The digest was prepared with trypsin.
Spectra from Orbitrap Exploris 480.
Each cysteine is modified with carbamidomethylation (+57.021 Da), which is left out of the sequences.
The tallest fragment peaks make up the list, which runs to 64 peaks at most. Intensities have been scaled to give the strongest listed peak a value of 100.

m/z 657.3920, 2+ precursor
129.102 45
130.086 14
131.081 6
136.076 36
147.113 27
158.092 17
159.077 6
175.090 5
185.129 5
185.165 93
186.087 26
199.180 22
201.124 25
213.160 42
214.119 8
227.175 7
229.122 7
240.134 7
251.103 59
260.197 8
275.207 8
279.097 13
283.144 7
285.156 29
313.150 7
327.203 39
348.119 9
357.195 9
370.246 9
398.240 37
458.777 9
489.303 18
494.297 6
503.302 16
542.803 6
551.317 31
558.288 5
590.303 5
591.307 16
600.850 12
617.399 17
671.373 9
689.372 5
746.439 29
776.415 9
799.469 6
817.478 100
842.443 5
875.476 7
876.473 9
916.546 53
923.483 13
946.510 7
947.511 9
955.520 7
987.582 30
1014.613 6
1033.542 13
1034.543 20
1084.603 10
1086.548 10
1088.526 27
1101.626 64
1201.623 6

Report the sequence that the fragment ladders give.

From precursor m/z 657.3920 and charge 2+, the neutral mass comes to 1312.769 Da.

y series, C-terminal residue first, counted from water plus a proton (19.018):
y1 147.113: +128.095 = K
y2 260.197: +113.084 = L/I
y4 489.303: +229.106 = a gap consistent with Q + T
y5 617.399: +128.096 = K
y6 746.439: +129.040 = E
y7 817.478: +71.039 = A
y8 916.546: +99.068 = V
y9 987.582: +71.036 = A
y10 1101.626: +114.044 = N
MH+ - last y ion: 212.15 = a gap consistent with L/I + V

Stepping through the b ions from the N-terminus, beginning from a proton (1.007):
b2 213.160: +212.153 = a gap consistent with L/I + V
b3 327.203: +114.043 = N
b4 398.240: +71.037 = A

Combined: [212.153]NAVAEK[229.106]LK. These steps give only the mass of each gap. Leu and Ile weigh the same, so both are written L.

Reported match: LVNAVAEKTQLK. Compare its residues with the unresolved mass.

212.153: LV, 212.152 by calculation
229.106: TQ, 229.106 by calculation
Peptide mass: 1312.771 Da (calculated).

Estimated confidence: 99%
Peak labels: 147.113 -> y1; 260.197 -> y2; 489.303 -> y4; 617.399 -> y5; 746.439 -> y6; 817.478 -> y7; 916.546 -> y8; 458.777 -> y8^2; 987.582 -> y9; 494.297 -> y9^2; 1101.626 -> y10; 551.317 -> y10^2; 600.850 -> y11^2; 213.160 -> b2; 327.203 -> b3; 398.240 -> b4; 129.102 -> y1-18; 130.086 -> y1-17; 370.246 -> y3-18; 799.469 -> y7-18; 1084.603 -> y10-17; 542.803 -> y10-17^2; 185.165 -> a2; 158.092 -> int. NA-28; 186.087 -> int. NA; 214.119 -> int. VN; 285.156 -> int. VNA